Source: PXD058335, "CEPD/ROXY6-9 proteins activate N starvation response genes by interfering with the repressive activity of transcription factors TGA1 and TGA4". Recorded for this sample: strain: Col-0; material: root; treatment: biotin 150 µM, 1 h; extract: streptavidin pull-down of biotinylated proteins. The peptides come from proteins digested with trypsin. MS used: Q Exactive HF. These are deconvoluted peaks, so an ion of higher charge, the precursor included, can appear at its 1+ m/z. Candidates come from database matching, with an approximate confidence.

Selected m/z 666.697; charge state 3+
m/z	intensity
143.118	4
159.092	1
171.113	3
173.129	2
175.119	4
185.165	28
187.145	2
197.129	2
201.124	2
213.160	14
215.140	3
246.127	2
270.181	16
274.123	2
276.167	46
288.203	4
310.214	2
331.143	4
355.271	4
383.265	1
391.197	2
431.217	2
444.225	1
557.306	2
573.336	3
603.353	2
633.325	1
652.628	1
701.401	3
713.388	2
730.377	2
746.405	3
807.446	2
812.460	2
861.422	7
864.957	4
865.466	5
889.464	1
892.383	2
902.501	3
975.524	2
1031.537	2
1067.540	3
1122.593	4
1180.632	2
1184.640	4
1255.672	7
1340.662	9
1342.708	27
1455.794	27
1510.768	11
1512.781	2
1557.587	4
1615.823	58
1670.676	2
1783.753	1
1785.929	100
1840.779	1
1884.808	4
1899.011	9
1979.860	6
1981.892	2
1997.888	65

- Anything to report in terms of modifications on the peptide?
  Yes, the peptide has carbamidomethylation on C5.

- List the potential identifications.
  VLGLC[Carbamidomethyl]LSAALNRPLEDTR
Probability correct: 99%

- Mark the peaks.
  - y1 +R, 175.119
- y2 +T, 276.167
- y3 +D, 391.197
- y5 +LE, 633.325
- y6 +P, 730.377
- y9++ +LNR, 557.306
- y10 +A, 1184.640
- y11 +A, 1255.672
- y12 +S, 1342.708
- y13 +L, 1455.794
- y14 +C[Carbamidomethyl], 1615.823
- y15++ +L, 864.957
- y16 +G, 1785.929
- y17 +L, 1899.011
- b2 +VL, 213.160
- b3 +G, 270.181
- b4 +L, 383.265
- a2, 185.165
- a4, 355.271
- internal LG-CO, 143.118
- internal LG, 171.113
- internal LS-CO, 173.129
- internal LS, 201.124
- internal LC[Carbamidomethyl]-CO, 246.127
- internal LC[Carbamidomethyl], 274.123
- internal GLC[Carbamidomethyl], 331.143
- internal LGLC[Carbamidomethyl], 444.225
- y15++ isotope, 865.466

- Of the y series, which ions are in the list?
  y1, y2, y3, y5, y6, y9, y10, y11, y12, y13, y14, y15, y16 and y17.

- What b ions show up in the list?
  b2, b3 and b4.

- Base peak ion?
  The peak at m/z 1785.929 is y16: the last 16 residues (GLCLSAALNRPLEDTR), charge 1+.